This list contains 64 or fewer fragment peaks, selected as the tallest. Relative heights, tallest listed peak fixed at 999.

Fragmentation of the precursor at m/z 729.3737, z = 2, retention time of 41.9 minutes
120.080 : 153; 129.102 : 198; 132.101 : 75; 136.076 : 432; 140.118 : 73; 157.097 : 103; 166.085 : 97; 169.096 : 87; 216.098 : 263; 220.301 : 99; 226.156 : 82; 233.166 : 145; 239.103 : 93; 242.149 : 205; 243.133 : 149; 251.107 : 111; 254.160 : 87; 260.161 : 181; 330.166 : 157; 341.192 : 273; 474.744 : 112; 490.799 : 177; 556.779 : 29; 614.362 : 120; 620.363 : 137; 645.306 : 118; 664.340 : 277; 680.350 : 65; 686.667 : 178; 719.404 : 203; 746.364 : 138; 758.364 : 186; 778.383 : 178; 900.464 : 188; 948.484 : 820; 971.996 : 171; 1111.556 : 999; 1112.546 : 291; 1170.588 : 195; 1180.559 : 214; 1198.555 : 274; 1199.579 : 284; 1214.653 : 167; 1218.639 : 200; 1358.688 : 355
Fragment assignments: 132.101 is y1; 260.161 is y2; 680.350 is y6; 341.192 is b3; 664.340 is b6; 778.383 is b8; 948.484 is b10; 474.744 is b10^2; 1111.556 is b11; 242.149 is y2-18; 243.133 is y2-17; 330.166 is y3-17; 1180.559 is b12-18; 157.097 is a2; 216.098 is internal SQ; 254.160 is internal PR; 136.076 is Imm-Y
Putative peptide: SPRPPEGGLGYSQL (99%)
Modifications: none; Calculated monoisotopic mass: 1456.7310 Da; Matched intensity: 50%; Cleavages seen: 7 of 13; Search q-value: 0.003; Neutral mass: 1456.733 Da; Order not shown by the fragments: S1-R3, P4-E6, L9-G10

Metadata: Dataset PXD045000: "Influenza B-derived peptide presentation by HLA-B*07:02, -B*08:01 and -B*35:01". The sample under study is from Homo sapiens. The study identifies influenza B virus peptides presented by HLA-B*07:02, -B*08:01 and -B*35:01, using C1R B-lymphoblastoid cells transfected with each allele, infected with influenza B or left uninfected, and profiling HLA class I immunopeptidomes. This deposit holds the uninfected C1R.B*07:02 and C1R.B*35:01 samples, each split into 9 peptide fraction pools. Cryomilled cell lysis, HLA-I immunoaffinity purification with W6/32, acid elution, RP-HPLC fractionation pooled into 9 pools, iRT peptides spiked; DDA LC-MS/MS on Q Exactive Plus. Sample conditions: strain: C1R.B*07:02; material: B-lymphoblastoid cells; genotype: transfected with HLA-B*07:02; treatment: uninfected; extract: HLA class I peptides immunopurified with W6/32 antibody; fraction: pool 7. Sample preparation did not include digestion with a protease.